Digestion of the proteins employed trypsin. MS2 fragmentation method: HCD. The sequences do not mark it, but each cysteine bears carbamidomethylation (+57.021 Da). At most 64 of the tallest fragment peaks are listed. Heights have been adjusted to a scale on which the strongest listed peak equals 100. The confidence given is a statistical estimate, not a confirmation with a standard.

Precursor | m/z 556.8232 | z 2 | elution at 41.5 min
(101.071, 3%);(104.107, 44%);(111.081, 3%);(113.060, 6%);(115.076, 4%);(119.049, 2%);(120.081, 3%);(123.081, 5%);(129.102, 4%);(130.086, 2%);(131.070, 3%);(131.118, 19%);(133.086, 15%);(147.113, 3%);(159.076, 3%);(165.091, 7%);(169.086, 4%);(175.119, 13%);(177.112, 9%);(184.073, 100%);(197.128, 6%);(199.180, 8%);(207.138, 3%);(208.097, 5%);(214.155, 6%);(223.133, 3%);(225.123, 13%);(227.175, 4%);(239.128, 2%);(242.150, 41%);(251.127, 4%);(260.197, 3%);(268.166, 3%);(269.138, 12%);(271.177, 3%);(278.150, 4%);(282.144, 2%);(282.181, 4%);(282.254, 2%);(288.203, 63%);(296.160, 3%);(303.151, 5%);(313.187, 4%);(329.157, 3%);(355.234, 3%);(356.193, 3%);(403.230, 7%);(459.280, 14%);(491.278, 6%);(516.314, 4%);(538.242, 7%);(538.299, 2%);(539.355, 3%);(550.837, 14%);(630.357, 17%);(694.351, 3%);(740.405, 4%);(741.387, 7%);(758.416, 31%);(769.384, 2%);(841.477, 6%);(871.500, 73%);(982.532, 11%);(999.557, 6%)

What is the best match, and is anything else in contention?
1. IQIQNIDIR [99%]

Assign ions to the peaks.
imm(Q) 101.07 | y1 175.12 | a2 214.16 | b2-NH3 225.12 | b2 242.15 | y2-NH3 271.18 | y2 288.20 | b3 355.23 | internal IQN 356.19 | y3 403.23 | y8-H2O²⁺ 491.28 | y4 516.31 | y5 630.36 | y6-H2O 740.41 | y6-NH3 741.39 | y6 758.42 | y7 871.50 | y8-NH3 982.53 | y8 999.56

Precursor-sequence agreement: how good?
By calculation the m/z is 556.8248, which means an error of -2.8 ppm.

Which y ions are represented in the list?
y1, y2, y3, y4, y5, y6, y7 and y8.

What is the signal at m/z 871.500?
Identity of m/z 871.500: y7 - the last 7 residues (IQNIDIR), charge 1+.